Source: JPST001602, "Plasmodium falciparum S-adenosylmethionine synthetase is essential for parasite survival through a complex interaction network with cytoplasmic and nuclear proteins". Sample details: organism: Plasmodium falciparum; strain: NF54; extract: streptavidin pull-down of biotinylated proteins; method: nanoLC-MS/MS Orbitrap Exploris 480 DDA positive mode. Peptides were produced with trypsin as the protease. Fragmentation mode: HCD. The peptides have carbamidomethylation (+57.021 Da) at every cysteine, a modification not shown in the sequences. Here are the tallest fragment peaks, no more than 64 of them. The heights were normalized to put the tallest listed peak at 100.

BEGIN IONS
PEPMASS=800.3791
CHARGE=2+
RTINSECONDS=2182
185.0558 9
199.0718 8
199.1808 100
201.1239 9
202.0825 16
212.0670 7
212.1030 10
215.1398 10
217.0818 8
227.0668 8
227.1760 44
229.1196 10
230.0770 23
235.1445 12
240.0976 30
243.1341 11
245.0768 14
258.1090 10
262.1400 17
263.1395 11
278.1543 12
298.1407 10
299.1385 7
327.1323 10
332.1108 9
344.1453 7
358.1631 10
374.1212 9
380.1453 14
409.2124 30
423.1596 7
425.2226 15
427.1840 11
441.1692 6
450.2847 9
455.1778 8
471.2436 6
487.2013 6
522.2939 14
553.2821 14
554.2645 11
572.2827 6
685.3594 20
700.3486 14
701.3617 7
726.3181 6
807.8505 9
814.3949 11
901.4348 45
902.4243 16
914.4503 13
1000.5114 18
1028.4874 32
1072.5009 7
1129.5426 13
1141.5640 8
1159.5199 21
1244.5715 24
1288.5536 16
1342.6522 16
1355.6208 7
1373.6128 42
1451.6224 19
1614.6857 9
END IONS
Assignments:
m/z 240.0976: b2-H2O
m/z 258.1090: b2
m/z 278.1543: y2
m/z 327.1323: b3-H2O
m/z 425.2226: y3
m/z 441.1692: b4-H2O
m/z 553.2821: y4
m/z 554.2645: b5-H2O
m/z 700.3486: y5
m/z 914.4503: y7
m/z 1028.4874: y8
m/z 1141.5640: y9
m/z 1342.6522: y11
Sequence: EQSNINDVFQFMK, 99%
Chemical formula: C70H106N18O23S
Precursor mass error: +2.3 ppm
Bond coverage: 8 of 12
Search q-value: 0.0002
Neutral mass: 1598.744 Da
Residues the ladder does not order: E1-Q2, S3-N4, D7-V8, M12-K13
Probably co-isolated: LLEDEVSEYIFDK (2+, m/z 800.40): b2 227.1760, y2 262.1400, y3 409.2124, b4 471.2436, y4 522.2939, y5 685.3594, y6 814.3949, y7 901.4348, y9 1129.5426, y10 1244.5715, y11 1373.6128